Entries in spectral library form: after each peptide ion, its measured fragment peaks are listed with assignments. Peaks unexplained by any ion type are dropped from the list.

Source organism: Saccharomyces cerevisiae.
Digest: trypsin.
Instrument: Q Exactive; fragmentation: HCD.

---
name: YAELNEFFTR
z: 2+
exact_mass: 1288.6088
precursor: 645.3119
productMz: [102.06, 120.08, 136.08, 175.12, 201.09, 207.11, 215.14, 225.12, 235.11, 243.13, 276.17, 364.15, 406.21, 423.24, 570.31, 699.34, 796.38, 813.38, 926.48, 1055.52, 1126.55]
intensity: [11.1, 20.5, 100.0, 18.6, 4.0, 84.2, 15.2, 4.2, 58.9, 3.7, 6.3, 24.6, 3.7, 12.7, 28.7, 15.1, 3.9, 46.6, 33.5, 41.6, 21.4]
label: ["E immonium", "F immonium", "Y immonium", "y1", "internal-AE", "a2", "internal-EL-CO", "internal-EL-H2O", "b2", "internal-EL", "y2", "b3", "y3-NH3", "y3", "y4", "y5", "y6-NH3", "y6", "y7", "y8", "y9"]
Estimated probability: 99%

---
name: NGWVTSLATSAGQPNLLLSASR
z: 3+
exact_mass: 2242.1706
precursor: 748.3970
productMz: [159.09, 175.12, 201.12, 212.10, 257.12, 325.19, 358.15, 420.22, 457.22, 533.30, 541.31, 646.39, 759.48, 873.52, 970.57, 1155.65, 1226.69]
intensity: [50.6, 5.4, 6.1, 16.8, 5.8, 17.1, 45.2, 30.0, 6.2, 24.3, 5.0, 22.2, 7.0, 6.6, 100.0, 24.8, 6.0]
label: ["W immonium", "y1", "internal-VT", "internal-PN", "internal-AGQ", "internal-PNL", "b3", "y4", "b4", "y5", "y10-NH3++", "y6", "y7", "y8", "y9", "y11", "y12"]
Estimated probability: 99%

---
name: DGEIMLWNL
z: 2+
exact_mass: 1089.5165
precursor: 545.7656
productMz: [86.10, 87.06, 102.06, 132.10, 145.06, 159.09, 173.06, 187.07, 217.14, 229.12, 245.13, 246.14, 274.10, 300.17, 301.13, 302.10, 387.19, 414.21, 415.19, 432.22, 528.21, 641.29, 659.31]
intensity: [100.0, 16.1, 34.3, 46.5, 8.1, 72.5, 37.1, 7.4, 15.4, 34.6, 16.0, 38.5, 5.2, 20.3, 18.1, 84.6, 7.2, 6.4, 47.5, 6.2, 4.9, 4.9, 7.0]
label: ["L/I immonium", "N immonium", "E immonium", "y1", "a2", "W immonium", "b2", "internal-GE", "internal-IM-CO", "y2-NH3", "internal-IM", "y2", "a3", "internal-LW", "internal-WN", "b3", "a4", "y3-H2O", "b4", "y3", "b5-H2O", "b6-H2O", "b6"]
Estimated probability: 99%

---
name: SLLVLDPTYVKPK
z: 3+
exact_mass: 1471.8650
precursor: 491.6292
productMz: [129.10, 136.08, 147.11, 171.11, 173.13, 185.16, 199.11, 201.12, 213.16, 226.16, 229.12, 244.17, 314.21, 328.19, 362.17, 372.26, 407.74, 416.75, 461.24, 471.33, 589.33, 634.39, 735.44, 832.49, 947.52, 1060.60]
intensity: [17.5, 10.4, 4.5, 4.3, 100.0, 52.1, 5.3, 35.5, 27.8, 3.7, 4.6, 12.9, 11.0, 5.7, 5.3, 9.0, 3.5, 26.3, 8.3, 6.5, 6.3, 10.4, 7.0, 26.2, 9.8, 7.3]
label: ["y1-H2O", "Y immonium", "y1", "internal-PT-CO", "a2", "internal-LV-CO", "internal-PT", "b2", "internal-LV", "y2-H2O", "internal-LD", "y2", "b3", "internal-VLD", "internal-PTY", "y3", "y7-H2O++", "y7++", "internal-PTYV", "y4", "internal-PTYVK", "y5", "y6", "y7", "y8", "y9"]
Estimated probability: 99%